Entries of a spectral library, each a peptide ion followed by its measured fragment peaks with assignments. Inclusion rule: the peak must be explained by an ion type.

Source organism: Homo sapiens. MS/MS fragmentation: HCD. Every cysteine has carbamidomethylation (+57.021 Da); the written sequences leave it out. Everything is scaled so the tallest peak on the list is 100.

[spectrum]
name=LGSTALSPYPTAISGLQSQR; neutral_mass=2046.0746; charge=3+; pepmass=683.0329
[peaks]
136.076   11 imm. Y
157.133   6 int(AL-CO)
171.113   9 b2+
175.119   7 y1+
185.128   6 int(AL)
252.134   7 int(PTA-H2O)
270.145   5 int(PTA)
390.208   21 y3+
412.219   7 b5-H2O+
430.230   9 b5+
500.255   5 y4-H2O+
518.268   33 y4+
525.304   8 b6-H2O+
543.315   11 b6+
570.312   9 y11-H2O++
579.317   17 y11++
612.335   7 b7-H2O+
630.345   5 b7+
631.352   15 y5+
688.372   62 y6+
700.364   7 y13-H2O++
758.382   5 y7-NH3+
775.404   100 y7+
872.453   7 b9-H2O+
888.491   27 y8+
890.464   14 b9+
959.525   17 y9+
1060.573   9 y10+
1070.559   12 b11-H2O+
1088.562   5 b11+
1139.620   8 y11-H2O+
1141.597   8 b12-H2O+
1157.626   17 y11+
1159.600   18 b12+
Assignment confidence: 99%